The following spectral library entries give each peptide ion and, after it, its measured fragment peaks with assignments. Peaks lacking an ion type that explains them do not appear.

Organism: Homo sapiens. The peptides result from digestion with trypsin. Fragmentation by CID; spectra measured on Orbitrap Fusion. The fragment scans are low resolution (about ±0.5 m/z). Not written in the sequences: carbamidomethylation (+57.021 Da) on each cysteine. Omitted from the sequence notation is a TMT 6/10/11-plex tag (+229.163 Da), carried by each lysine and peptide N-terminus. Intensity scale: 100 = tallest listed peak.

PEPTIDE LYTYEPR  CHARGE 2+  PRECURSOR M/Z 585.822
(175.16, 3) = y1
(254.23, 3) = y2-H2O
(255.21, 5) = y2-NH3
(272.23, 51) = y2
(315.35, 2) = a1
(343.30, 5) = b1
(506.37, 4) = b2
(577.00, 4) = precursor-H2O^2
(665.28, 2) = y5
(770.36, 7) = b4
(828.43, 9) = y6
(871.48, 9) = a5
(899.62, 100) = b5
How sure: firm

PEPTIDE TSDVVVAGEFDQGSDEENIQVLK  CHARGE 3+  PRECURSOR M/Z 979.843
(376.28, 19) = y1
(489.34, 27) = y2
(490.29, 5) = y2 13C
(588.38, 18) = y3
(632.28, 6) = b4
(699.35, 4) = y4-NH3
(716.46, 37) = y4
(717.61, 4) = y4 13C
(731.26, 16) = b5
(767.83, 7) = b13^2
(829.29, 7) = y5
(830.46, 41) = b6
(901.36, 19) = b7
(902.39, 4) = b7 13C
(943.25, 15) = y6
(944.16, 10) = y6 13C
(958.30, 31) = b8
(1054.52, 13) = y17^2 or y7-H2O
(1072.35, 10) = y7
(1087.40, 18) = b9
(1102.82, 9) = b19-H2O^2 or b19-NH3^2
(1111.61, 100) = b19^2
(1166.53, 8) = b20-H2O^2
(1175.38, 8) = b20^2
(1216.15, 14) = b21-H2O^2
(1225.14, 88) = b21^2
(1234.33, 9) = b10
(1273.01, 9) = b22-H2O^2 or b22-NH3^2
(1281.63, 28) = b22^2
(1349.49, 6) = b11
(1460.72, 5) = y11
(1477.78, 8) = b12
How sure: firm

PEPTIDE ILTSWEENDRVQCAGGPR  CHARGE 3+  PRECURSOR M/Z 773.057
(501.15, 87) = y9^2
(615.74, 38) = y11^2 or y16-NH3^3
(644.47, 12) = b4
(680.22, 54) = y12^2
(737.82, 23) = b10^2
(745.33, 16) = y7
(830.39, 11) = b5
(844.33, 18) = y8
(845.42, 8) = y8 13C
(851.37, 16) = b12^2
(881.19, 19) = y15^2
(931.59, 41) = y16^2
(959.36, 25) = b6
(966.87, 19) = b14^2
(988.40, 100) = y17^2
(995.45, 25) = b15^2
(1000.29, 5) = y9
(1023.78, 41) = b16^2
(1072.47, 15) = b17^2
(1088.28, 14) = b7
(1317.47, 17) = b9
(1318.47, 16) = b9 13C
How sure: firm

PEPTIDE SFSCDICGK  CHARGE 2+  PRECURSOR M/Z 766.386
(317.25, 9) = b1
(376.38, 8) = y1
(433.32, 14) = y2
(436.32, 6) = a2
(464.30, 10) = b2
(523.37, 3) = a3
(551.32, 9) = b3
(593.67, 31) = y3
(683.29, 4) = a4
(689.53, 5) = y4-NH3
(706.40, 81) = y4
(707.56, 11) = y4 13C
(757.49, 29) = precursor-H2O^2
(821.30, 11) = y5
(826.54, 100) = b5
(939.41, 16) = b6
(981.42, 16) = y6
(1068.23, 20) = y7
(1069.30, 5) = y7 13C
(1099.24, 9) = b7
(1215.34, 14) = y8
(1216.39, 3) = y8 13C
How sure: firm

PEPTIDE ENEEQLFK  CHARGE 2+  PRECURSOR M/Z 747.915
(359.27, 23) = b1
(376.36, 39) = y1
(377.31, 11) = y1 13C
(473.27, 14) = b2
(523.39, 43) = y2
(574.38, 16) = a3
(602.36, 29) = b3
(636.34, 23) = y3
(731.19, 37) = b4
(739.78, 100) = precursor-NH3^2
(764.43, 18) = y4
How sure: firm